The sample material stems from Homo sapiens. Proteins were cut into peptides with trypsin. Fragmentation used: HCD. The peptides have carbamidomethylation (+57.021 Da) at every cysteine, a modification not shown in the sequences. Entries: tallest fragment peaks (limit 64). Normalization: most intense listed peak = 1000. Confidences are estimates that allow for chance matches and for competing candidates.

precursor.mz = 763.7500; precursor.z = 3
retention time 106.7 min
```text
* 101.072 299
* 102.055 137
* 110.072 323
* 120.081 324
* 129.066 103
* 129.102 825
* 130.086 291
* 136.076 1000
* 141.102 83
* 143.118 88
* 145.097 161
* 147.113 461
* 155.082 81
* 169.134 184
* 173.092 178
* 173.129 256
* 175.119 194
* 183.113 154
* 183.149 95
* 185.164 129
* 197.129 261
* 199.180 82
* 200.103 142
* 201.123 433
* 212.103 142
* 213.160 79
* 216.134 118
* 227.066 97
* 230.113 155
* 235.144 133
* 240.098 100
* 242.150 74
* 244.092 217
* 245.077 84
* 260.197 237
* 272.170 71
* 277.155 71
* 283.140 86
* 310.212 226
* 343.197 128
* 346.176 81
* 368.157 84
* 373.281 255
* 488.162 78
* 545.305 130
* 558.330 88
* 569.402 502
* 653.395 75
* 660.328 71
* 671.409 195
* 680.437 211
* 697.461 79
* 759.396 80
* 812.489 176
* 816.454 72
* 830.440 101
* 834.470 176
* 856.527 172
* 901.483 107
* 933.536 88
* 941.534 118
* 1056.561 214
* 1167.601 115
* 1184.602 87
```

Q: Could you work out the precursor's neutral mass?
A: By the relation M = (m/z − 1.00728) × 3, M is 2288.228 Da.

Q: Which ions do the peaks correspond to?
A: 147.113 [y1 +K], 260.197 [y2 +L], 373.281 [y3 +L], 569.402 [y5 +PV], 697.461 [y6 +Q], 812.489 [y7 +D], 941.534 [y8 +E], 1056.561 [y9 +D], 201.123 [b2 +IS], 558.330 [b5 +KTQ], 671.409 [b6 +L], 834.470 [b7 +Y], 933.536 [b8 +V], 129.102 [y1-H2O], 130.086 [y1-NH3], 680.437 [y6-NH3], 183.113 [b2-H2O], 653.395 [b6-H2O], 816.454 [b7-H2O], 173.129 [a2], 145.097 [TA-CO internal], 155.082 [TA-H2O internal], 169.134 [PV-CO internal], 173.092 [TA internal], 185.164 [VL-CO internal], 197.129 [PV internal], 200.103 [AQ internal], 212.103 [TQ-H2O internal], 213.160 [VL internal], 216.134 [SK internal], 227.066 [DE-H2O internal], 230.113 [TQ internal], 242.150 [QL internal], 244.092 [QD internal], 245.077 [DE internal], 277.155 [LY internal], 310.212 [PVL internal], 343.197 [TQL internal], 488.162 [QDED internal], 101.072 [immonium Q], 102.055 [immonium E], 136.076 [immonium Y]

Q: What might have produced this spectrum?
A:
  ISKTQLYVTAQDEDQPVLLK | 99%

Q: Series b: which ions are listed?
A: b2, b5, b6, b7 and b8.